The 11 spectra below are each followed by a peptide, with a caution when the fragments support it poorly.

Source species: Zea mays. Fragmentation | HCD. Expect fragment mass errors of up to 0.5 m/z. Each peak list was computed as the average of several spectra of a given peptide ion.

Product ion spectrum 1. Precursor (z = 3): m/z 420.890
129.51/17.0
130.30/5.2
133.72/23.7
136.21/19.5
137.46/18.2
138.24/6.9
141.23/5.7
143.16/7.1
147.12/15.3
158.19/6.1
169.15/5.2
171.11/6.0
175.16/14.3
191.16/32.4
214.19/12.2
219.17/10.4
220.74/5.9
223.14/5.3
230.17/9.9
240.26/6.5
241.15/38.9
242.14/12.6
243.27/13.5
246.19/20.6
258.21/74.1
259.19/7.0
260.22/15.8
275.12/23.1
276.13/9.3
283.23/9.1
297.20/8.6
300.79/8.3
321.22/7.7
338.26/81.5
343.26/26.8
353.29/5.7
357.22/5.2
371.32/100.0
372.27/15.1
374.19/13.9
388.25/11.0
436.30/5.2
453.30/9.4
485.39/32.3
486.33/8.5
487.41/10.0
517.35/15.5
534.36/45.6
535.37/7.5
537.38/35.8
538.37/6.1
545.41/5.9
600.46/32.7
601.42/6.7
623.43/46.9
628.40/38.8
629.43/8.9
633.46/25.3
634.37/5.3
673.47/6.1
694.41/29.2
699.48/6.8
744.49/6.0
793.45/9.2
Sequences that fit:
  TRIPC(+57.02)VNC(+57.02)LK, near certain
Fragment matches:
m/z 147.12: y1
m/z 260.22: y2
m/z 534.36: y4
m/z 633.46: y5
m/z 793.45: y6
m/z 258.21: b2
m/z 371.32: b3
m/z 628.40: b5
m/z 243.27: y2-NH3
m/z 517.35: y4-NH3
m/z 240.26: b2-H2O
m/z 241.15: b2-NH3
m/z 353.29: b3-H2O
m/z 230.17: a2
m/z 343.26: a3
m/z 372.27: b3 M+1
m/z 535.37: y4 M+1
m/z 629.43: b5 M+1
m/z 634.37: y5 M+1

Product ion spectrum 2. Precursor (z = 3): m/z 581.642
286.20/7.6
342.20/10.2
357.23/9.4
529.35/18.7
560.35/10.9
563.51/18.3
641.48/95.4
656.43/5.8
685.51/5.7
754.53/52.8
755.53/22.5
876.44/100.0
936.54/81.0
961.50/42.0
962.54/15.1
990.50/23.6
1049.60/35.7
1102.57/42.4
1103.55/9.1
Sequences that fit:
  RISDEDC(+57.02)LLLGLNPK, very likely
Fragment matches:
m/z 641.48: y6
m/z 754.53: y7
m/z 357.23: b3
m/z 876.44: b7
m/z 1102.57: b9
m/z 755.53: y7 M+1
m/z 1103.55: b9 M+1

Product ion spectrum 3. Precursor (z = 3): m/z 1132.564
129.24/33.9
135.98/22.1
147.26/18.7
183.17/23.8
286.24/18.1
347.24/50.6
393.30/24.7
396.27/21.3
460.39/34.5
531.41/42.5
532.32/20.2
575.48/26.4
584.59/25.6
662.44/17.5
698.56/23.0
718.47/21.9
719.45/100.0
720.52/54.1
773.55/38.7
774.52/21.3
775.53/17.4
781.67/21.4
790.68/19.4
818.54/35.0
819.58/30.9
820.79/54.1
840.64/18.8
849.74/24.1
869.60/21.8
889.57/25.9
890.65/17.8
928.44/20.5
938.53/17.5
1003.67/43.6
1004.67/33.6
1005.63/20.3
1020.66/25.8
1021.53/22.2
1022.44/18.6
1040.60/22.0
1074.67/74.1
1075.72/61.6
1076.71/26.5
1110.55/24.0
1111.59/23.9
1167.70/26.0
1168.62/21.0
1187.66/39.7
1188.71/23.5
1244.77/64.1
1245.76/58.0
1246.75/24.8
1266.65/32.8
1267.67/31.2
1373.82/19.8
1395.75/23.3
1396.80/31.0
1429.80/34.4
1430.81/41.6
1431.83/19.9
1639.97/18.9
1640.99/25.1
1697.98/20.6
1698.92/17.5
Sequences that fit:
  TPGHPEVGYTAGVETTTGPLGQ(+0.98)GIANAVGMAIAEK, toss-up
  TPGHPEVGYTAGVETTTGPLGQGIAN(+0.98)AVGMAIAEK, long shot
Fragment matches (top candidate):
m/z 147.26: y1
m/z 347.24: y3
m/z 460.39: y4
m/z 531.41: y5
m/z 662.44: y6
m/z 719.45: y7
m/z 818.54: y8
m/z 889.57: y9
m/z 1003.67: y10
m/z 1074.67: y11
m/z 1187.66: y12
m/z 1244.77: y13
m/z 1373.82: y14
m/z 1430.81: y15
m/z 1640.99: y17
m/z 820.79: y17²⁺
m/z 1697.98: y18
m/z 849.74: y18²⁺
m/z 393.30: b4
m/z 718.47: b7
m/z 938.53: b9
m/z 1110.55: b11
m/z 1167.70: b12
m/z 584.59: b12²⁺
m/z 1266.65: b13
m/z 1395.75: b14
m/z 698.56: b14²⁺
m/z 129.24: y1-H2O
m/z 840.64: y18-H2O²⁺
m/z 869.60: b18-H2O²⁺
m/z 532.32: y5 M+1
m/z 720.52: y7 M+1
m/z 890.65: y9 M+1
m/z 1004.67: y10 M+1
m/z 1075.72: y11 M+1
m/z 1168.62: b12 M+1
m/z 1188.71: y12 M+1
m/z 1245.76: y13 M+1
m/z 1267.67: b13 M+1
m/z 1431.83: y15 M+1

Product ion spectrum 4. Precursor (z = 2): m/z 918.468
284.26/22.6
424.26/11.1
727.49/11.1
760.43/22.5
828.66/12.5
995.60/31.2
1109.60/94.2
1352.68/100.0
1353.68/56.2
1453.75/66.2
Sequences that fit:
  VIVATGWDFSQQTVER, very likely
Fragment matches:
m/z 760.43: y6
m/z 1109.60: y9
m/z 1352.68: y11
m/z 1453.75: y12
m/z 727.49: b7
m/z 284.26: a3
m/z 1353.68: y11 M+1

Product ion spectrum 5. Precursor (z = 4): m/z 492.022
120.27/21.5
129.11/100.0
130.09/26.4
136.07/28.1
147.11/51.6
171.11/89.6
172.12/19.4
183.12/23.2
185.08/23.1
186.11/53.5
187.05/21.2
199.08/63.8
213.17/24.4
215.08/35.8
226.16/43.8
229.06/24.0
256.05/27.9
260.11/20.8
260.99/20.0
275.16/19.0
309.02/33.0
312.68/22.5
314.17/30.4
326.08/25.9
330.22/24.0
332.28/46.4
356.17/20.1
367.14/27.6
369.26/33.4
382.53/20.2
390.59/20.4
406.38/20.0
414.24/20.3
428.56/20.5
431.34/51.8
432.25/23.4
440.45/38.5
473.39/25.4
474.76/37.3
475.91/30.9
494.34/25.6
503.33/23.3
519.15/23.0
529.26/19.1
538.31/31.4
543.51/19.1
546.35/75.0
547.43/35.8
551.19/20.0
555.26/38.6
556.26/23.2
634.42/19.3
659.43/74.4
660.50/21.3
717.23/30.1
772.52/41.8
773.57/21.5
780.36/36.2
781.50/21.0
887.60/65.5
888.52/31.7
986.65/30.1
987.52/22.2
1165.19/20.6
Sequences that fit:
  TQHTSPQ(+0.98)VVVDLLDVGKK, likely
  TQ(+0.98)HTSPQVVVDLLDVGKK, long shot
Fragment matches (top candidate):
m/z 147.11: y1
m/z 275.16: y2
m/z 332.28: y3
m/z 431.34: y4
m/z 546.35: y5
m/z 659.43: y6
m/z 772.52: y7
m/z 887.60: y8
m/z 986.65: y9
m/z 543.51: y10²⁺
m/z 367.14: b3
m/z 555.26: b5
m/z 129.11: y1-H2O
m/z 314.17: y3-H2O
m/z 414.24: y4-NH3
m/z 529.26: y5-NH3
m/z 213.17: b2-NH3
m/z 547.43: y5 M+1
m/z 660.50: y6 M+1
m/z 773.57: y7 M+1
m/z 888.52: y8 M+1
m/z 987.52: y9 M+1

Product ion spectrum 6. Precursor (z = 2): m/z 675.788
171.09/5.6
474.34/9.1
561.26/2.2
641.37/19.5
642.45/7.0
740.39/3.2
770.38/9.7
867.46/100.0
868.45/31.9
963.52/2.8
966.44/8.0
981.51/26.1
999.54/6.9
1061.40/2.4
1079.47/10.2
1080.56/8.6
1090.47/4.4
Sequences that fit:
  TAVNPEANDS(+79.97)PR, very likely
Fragment matches:
m/z 641.37: y6-H3PO4
m/z 770.38: y7-H3PO4
m/z 867.46: y8-H3PO4
m/z 474.34: y8-H2O²⁺
m/z 981.51: y9-H3PO4 or b10-H3PO4
m/z 1079.47: y9 or b10
m/z 642.45: y6-H3PO4 M+1

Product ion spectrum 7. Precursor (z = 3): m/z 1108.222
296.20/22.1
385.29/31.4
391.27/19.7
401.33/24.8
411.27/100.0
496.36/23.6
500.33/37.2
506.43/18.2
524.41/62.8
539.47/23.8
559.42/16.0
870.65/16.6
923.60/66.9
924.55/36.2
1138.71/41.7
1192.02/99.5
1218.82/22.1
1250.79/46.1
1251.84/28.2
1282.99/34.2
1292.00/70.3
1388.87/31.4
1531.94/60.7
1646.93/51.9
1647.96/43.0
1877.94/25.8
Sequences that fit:
  SDLLQALEAGFDSVMVDGSHLTLGDNILYTK, very likely
Fragment matches:
m/z 411.27: y3
m/z 524.41: y4
m/z 923.60: y8
m/z 1250.79: y11
m/z 1531.94: y14
m/z 1646.93: y15
m/z 1192.02: y22²⁺
m/z 1292.00: y24²⁺
m/z 870.65: b8
m/z 506.43: y4-H2O
m/z 539.47: b5-H2O
m/z 401.33: a4
m/z 924.55: y8 M+1
m/z 1251.84: y11 M+1
m/z 1647.96: y15 M+1

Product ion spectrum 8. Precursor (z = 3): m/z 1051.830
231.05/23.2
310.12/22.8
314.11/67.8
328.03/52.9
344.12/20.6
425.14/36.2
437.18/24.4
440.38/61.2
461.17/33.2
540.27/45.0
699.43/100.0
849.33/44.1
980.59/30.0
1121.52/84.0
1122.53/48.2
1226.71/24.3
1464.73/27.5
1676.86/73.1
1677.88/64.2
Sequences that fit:
  VIETDPSEYC(+57.02)IVAPDTEIFC(+57.02)DGEPIKR, toss-up
Fragment matches:
m/z 699.43: y6
m/z 1121.52: y9
m/z 1464.73: y12
m/z 1676.86: y14
m/z 980.59: y17²⁺
m/z 425.14: b4-H2O
m/z 540.27: b5-H2O
m/z 314.11: a3
m/z 1122.53: y9 M+1
m/z 1677.88: y14 M+1

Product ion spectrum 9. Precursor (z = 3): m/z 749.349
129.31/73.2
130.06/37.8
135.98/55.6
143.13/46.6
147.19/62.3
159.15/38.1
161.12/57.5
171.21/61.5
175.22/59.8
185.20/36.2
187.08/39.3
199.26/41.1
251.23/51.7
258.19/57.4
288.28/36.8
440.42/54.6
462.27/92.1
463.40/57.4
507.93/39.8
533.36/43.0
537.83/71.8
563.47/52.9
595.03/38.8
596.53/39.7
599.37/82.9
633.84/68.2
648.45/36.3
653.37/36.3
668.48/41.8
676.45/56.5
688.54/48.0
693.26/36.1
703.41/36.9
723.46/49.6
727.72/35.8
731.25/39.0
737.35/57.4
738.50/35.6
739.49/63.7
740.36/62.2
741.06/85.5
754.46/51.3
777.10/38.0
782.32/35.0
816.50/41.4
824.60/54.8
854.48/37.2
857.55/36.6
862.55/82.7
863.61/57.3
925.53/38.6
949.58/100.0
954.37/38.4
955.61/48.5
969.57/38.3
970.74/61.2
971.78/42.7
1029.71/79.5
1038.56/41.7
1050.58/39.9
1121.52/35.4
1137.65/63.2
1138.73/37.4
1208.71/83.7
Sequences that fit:
  TSGN(+0.98)GNNHAAIASTSGELTWEK, likely
  TSGNGN(+0.98)NHAAIASTSGELTWEK, long shot
  TSGNGNN(+0.98)HAAIASTSGELTWEK, long shot
Fragment matches (top candidate):
m/z 147.19: y1
m/z 462.27: y3
m/z 563.47: y4
m/z 676.45: y5
m/z 862.55: y7
m/z 949.58: y8
m/z 1050.58: y9
m/z 1137.65: y10
m/z 1208.71: y11
m/z 1029.71: y20²⁺
m/z 854.48: b9
m/z 925.53: b10
m/z 1038.56: b11
m/z 161.12: a2
m/z 159.15: imm. W
m/z 863.61: y7 M+1
m/z 1138.73: y10 M+1

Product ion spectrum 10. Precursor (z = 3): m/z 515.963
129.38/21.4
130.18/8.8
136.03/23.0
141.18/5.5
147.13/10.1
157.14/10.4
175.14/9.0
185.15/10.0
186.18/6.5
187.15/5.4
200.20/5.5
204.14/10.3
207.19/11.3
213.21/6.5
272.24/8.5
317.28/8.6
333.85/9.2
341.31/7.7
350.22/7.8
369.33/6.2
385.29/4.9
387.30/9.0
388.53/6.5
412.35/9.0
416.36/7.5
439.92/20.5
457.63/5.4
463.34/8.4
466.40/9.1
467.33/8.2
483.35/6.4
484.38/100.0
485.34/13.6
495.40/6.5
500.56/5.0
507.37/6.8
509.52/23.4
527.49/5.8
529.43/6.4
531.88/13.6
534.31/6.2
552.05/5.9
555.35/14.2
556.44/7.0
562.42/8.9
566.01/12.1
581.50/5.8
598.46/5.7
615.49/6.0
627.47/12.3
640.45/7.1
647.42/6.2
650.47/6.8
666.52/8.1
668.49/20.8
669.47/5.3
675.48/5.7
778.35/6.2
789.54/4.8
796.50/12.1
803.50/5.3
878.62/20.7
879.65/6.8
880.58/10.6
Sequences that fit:
  RVIDPSPDHLVLGK, near certain
Fragment matches:
m/z 147.13: y1
m/z 204.14: y2
m/z 317.28: y3
m/z 416.36: y4
m/z 529.43: y5
m/z 666.52: y6
m/z 333.85: y6²⁺
m/z 878.62: y8
m/z 439.92: y8²⁺
m/z 483.35: y9²⁺
m/z 531.88: y10²⁺
m/z 369.33: b3
m/z 185.15: b3²⁺
m/z 484.38: b4
m/z 581.50: b5
m/z 668.49: b6
m/z 880.58: b8
m/z 509.52: b9²⁺
m/z 566.01: b10²⁺
m/z 615.49: b11²⁺
m/z 466.40: b4-H2O
m/z 650.47: b6-H2O
m/z 341.31: a3
m/z 640.45: a6
m/z 485.34: b4 M+1
m/z 669.47: b6 M+1
m/z 879.65: y8 M+1

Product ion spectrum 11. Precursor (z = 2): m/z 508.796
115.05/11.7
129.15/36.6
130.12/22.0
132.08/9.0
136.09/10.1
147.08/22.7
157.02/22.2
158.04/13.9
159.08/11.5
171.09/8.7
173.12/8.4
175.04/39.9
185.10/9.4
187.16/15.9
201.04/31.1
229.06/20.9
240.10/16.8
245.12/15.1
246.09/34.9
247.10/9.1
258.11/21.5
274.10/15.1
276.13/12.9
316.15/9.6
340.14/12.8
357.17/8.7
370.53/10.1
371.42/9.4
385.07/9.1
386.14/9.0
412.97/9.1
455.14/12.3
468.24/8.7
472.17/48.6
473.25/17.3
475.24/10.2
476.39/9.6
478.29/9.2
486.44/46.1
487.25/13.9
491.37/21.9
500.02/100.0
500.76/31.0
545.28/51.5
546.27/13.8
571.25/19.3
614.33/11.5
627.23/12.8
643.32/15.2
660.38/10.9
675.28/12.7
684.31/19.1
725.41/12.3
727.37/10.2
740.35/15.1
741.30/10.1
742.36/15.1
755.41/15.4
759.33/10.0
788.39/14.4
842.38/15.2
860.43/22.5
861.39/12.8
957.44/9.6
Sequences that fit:
  RTVDVLASR, near certain
Fragment matches:
m/z 175.04: y1
m/z 545.28: y5
m/z 660.38: y6
m/z 759.33: y7
m/z 860.43: y8
m/z 258.11: b2
m/z 357.17: b3
m/z 472.17: b4
m/z 571.25: b5
m/z 684.31: b6
m/z 755.41: b7
m/z 842.38: b8
m/z 157.02: y1-H2O
m/z 316.15: y3-NH3
m/z 643.32: y6-NH3
m/z 742.36: y7-NH3
m/z 240.10: b2-H2O
m/z 340.14: b3-NH3
m/z 455.14: b4-NH3
m/z 129.15: a1
m/z 500.02: precursor-H2O²⁺
m/z 500.76: precursor-NH3²⁺
m/z 473.25: b4 M+1
m/z 546.27: y5 M+1
m/z 861.39: y8 M+1